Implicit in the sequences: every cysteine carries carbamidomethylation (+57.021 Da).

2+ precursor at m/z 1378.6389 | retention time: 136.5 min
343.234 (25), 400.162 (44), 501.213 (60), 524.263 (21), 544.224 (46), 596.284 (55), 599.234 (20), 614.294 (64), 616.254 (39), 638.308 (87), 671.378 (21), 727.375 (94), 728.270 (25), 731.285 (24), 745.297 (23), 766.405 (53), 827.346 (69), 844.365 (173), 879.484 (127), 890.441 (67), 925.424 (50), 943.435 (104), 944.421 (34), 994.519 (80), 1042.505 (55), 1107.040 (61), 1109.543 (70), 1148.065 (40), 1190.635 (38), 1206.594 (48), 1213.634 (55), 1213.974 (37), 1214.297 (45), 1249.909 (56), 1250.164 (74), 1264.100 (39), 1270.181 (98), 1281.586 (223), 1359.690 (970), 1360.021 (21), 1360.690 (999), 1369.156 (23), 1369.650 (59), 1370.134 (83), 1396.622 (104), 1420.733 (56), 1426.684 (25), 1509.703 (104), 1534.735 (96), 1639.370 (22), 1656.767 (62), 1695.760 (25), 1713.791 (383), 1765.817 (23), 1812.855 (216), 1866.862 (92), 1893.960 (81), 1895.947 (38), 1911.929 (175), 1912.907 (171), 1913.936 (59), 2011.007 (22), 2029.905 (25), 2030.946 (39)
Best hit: LDDAESNVVVGFLDGDDDLKNAFMR as its M+1 isotope
Est. probability: 90%
Competing matches: none close
Backbone bonds with an ion: 17 of 24; Precursor neutral mass: 2755.263 Da (M+1 peak); Order not shown by the fragments: L1-D2, A4-E5, S6-N7, G15-D16, A22-R25
Peak annotations: {"y4": 524.263, "b5": 544.224, "y5": 638.308, "b7-17": 728.270, "b7": 745.297, "y6": 766.405, "b8-17": 827.346, "b8": 844.365, "y7": 879.484, "b9-18": 925.424, "b9": 943.435, "y8": 994.519, "b10": 1042.505, "y9": 1109.543, "y22^2": 1206.594, "y23^2": 1264.100, "y11": 1281.586, "b13": 1359.690, "b13 13C": 1360.690, "prec-18^2": 1369.156, "prec-17^2": 1369.650, "y12": 1396.622, "y13": 1509.703, "y14": 1656.767, "y15-18": 1695.760, "y15": 1713.791, "y16": 1812.855, "y17": 1911.929, "y18": 2011.007}

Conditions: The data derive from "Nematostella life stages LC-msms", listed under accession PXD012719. Taxon: Nematostella vectensis. Digestion was done with trypsin. Instrument used: Q Exactive. Fragmentation used: HCD.